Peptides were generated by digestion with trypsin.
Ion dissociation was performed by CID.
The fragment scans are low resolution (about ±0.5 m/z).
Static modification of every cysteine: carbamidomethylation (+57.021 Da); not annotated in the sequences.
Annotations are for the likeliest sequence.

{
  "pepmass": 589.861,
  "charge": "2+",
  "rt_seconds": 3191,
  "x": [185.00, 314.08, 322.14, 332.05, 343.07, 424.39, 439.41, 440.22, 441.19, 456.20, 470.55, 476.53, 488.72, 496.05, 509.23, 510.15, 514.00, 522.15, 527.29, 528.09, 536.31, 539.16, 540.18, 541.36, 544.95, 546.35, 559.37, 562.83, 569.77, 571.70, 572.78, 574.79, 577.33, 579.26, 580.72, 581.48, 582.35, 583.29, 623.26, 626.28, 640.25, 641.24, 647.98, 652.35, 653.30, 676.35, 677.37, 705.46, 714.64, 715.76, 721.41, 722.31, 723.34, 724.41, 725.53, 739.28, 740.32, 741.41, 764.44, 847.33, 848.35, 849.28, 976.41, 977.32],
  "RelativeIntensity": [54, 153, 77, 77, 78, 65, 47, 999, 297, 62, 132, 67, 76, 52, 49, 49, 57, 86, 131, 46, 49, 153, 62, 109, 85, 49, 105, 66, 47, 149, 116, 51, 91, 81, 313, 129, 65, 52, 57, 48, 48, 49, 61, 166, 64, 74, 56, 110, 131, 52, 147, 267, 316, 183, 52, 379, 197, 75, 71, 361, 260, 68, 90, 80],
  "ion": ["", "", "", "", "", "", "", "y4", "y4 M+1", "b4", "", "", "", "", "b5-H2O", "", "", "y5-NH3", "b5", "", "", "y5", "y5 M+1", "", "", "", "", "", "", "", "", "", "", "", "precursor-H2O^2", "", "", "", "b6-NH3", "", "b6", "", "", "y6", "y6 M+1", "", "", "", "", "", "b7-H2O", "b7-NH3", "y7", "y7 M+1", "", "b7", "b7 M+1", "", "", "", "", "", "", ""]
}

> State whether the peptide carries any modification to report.
None.

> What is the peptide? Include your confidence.
LNDLALVPPVK
Conf.: very high
Other possibilities: none in contention

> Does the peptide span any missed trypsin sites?
Zero.

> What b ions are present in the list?
b4, b5, b6 and b7.